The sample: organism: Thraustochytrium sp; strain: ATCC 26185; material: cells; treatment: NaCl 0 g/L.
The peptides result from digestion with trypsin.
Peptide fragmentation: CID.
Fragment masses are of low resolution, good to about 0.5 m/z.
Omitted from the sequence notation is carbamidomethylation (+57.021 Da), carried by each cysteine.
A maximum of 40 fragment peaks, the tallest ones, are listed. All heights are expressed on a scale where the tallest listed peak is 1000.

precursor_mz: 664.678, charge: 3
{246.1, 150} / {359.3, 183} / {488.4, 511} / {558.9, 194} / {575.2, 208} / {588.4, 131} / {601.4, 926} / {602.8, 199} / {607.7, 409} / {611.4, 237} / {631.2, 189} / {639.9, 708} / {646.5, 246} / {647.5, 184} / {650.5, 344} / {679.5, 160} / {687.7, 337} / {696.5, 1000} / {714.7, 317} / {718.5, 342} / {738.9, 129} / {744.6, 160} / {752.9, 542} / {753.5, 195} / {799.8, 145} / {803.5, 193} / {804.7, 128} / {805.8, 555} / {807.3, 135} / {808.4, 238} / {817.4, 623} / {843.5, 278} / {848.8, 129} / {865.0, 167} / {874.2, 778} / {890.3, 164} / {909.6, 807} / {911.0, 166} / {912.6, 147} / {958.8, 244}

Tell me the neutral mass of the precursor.
Neutral mass = 3 × (m/z − 1.00728) = 1991.012 Da.

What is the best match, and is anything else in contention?
NVAHNGNVDLDEIIEIAR, probability 0.99

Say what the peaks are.
696.5 [b(13)++] | 601.4 [y(5)] | 909.6 [b(17)++] | 874.2 [b(16)++] | 639.9 [b(12)++] | 817.4 [b(15)++] | 752.9 [b(14)++] | 488.4 [y(4)] | 714.7 [y(6)] | 843.5 [y(7)] | 958.8 [y(8)] | 575.2 [b(11)++ or b(6)-H2O] | 359.3 [y(3)] | 865.0 [b(16)-H2O++] | 890.3 [y(16)++] | 679.5 [a(7)] | 246.1 [y(2)]

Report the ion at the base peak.
m/z 696.5 is assigned as b(13)++, that is, the first 13 residues (NVAHNGNVDLDEI), charge 2+.

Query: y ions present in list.
y2, y3, y4, y5, y6, y7, y8 and y16.

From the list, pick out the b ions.
b12, b13, b14, b15, b16 and b17.